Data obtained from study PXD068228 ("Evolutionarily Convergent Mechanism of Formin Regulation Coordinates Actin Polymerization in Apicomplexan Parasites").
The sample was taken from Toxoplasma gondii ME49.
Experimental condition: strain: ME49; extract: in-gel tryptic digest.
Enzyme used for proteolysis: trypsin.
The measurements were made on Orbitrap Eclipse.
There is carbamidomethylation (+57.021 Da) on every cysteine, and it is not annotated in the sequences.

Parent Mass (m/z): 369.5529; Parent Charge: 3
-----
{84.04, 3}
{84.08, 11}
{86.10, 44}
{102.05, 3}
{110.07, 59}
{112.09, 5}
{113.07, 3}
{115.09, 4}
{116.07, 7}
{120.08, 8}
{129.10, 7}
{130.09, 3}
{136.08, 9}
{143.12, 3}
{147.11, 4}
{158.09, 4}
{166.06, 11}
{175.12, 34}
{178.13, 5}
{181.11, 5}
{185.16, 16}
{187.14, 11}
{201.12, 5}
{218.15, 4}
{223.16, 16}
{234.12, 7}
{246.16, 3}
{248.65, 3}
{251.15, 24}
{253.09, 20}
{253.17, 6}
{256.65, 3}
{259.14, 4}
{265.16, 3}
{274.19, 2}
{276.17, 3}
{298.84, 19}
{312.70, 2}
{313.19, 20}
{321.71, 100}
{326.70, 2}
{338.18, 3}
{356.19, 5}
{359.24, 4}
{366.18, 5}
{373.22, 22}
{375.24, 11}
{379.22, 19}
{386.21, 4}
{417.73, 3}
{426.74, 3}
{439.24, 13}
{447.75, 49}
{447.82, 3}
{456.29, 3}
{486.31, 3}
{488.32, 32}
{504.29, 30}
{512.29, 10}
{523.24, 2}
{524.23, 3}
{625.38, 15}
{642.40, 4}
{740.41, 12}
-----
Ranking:
#1 VLHDLRPTR [99%]
Formula: C48H83N17O13 | Matched intensity: 74% | Bonds covered: 8 of 8 | Source protein: non-specific serine/threonine protein kinase (TGME49_313180, S8GC60) | Neutral mass: 1105.637 Da
Fragment ions: 321.71: y5^2, 110.07: imm. H, 447.75: y7^2, 86.10: imm. L/I, 175.12: y1, 504.29: y8^2, 251.15: LH internal, 373.22: y3, 253.09: HD internal, 313.19: y5-NH3^2, 379.22: y6^2, 298.84: y7^3, 185.16: a2, 223.16: LH-CO internal, 625.38: y5-NH3, 439.24: y7-NH3^2, 740.41: y6-NH3, 512.29: y4-NH3, 356.19: y3-NH3, 112.09: imm. R-NH3, 366.18: LHD internal, 259.14: y2-NH3, 642.40: y5, 158.09: y1-NH3, 256.65: y4-NH3^2, 276.17: y2, 265.16: y4^2, 312.70: y5-H2O^2